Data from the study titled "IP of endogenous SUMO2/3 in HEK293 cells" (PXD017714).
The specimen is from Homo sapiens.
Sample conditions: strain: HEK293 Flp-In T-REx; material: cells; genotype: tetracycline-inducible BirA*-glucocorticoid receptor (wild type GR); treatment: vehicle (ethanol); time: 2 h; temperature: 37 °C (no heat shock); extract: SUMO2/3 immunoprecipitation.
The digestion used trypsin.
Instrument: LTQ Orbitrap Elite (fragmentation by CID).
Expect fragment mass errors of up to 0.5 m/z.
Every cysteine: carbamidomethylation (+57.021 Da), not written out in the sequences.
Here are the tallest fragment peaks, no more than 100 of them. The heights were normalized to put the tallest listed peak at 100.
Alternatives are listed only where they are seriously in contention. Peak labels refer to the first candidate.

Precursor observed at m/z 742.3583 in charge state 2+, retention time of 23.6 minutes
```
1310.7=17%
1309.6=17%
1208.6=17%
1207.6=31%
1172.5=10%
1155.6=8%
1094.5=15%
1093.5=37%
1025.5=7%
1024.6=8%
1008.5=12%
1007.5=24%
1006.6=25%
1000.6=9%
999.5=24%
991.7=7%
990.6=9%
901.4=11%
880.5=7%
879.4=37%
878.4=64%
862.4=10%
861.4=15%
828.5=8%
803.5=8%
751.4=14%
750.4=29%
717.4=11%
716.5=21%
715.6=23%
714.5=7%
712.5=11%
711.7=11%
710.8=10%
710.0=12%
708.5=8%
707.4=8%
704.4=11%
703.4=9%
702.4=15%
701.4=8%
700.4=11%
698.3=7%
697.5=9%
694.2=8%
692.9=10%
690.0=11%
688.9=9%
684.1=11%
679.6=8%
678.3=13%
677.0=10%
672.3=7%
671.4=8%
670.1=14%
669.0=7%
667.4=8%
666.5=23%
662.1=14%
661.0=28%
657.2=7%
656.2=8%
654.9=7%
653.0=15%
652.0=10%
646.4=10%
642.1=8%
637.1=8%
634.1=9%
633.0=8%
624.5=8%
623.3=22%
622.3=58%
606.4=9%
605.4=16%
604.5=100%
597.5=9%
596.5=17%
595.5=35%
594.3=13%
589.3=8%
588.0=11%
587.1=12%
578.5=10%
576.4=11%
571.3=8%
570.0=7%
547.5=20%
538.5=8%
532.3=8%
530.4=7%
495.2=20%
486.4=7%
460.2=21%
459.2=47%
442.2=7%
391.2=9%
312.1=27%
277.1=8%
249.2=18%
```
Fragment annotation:
ion	m/z
a2	249.2
b2	277.1
y2	312.1
b3	391.2
y3-NH3	442.2
y3	459.2
y8-H2O++	538.5
y8++	547.5
b5-NH3	589.3
y9++	604.5
y4	622.3
y4 isotope	623.3
y10++	661.0
y5	750.4
y5 isotope	751.4
y6-NH3	861.4
y6	878.4
y6 isotope	879.4
y7	1006.6
b8	1025.5
y8	1093.5
y8 isotope	1094.5
b9	1172.5
y9	1207.6
y9 isotope	1208.6
b10	1309.6
b10 isotope	1310.7
Peptide call: YLNSQQQYFHR - secure, 99%
Elemental formula: C67H94N20O19; Calculated mass: 1482.7004 Da; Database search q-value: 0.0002; Protein: Nuclear factor related to kappa-B-binding protein (NFRKB, Q6P4R8); Measured neutral mass: 1482.702 Da; Residues whose order the peaks leave open: none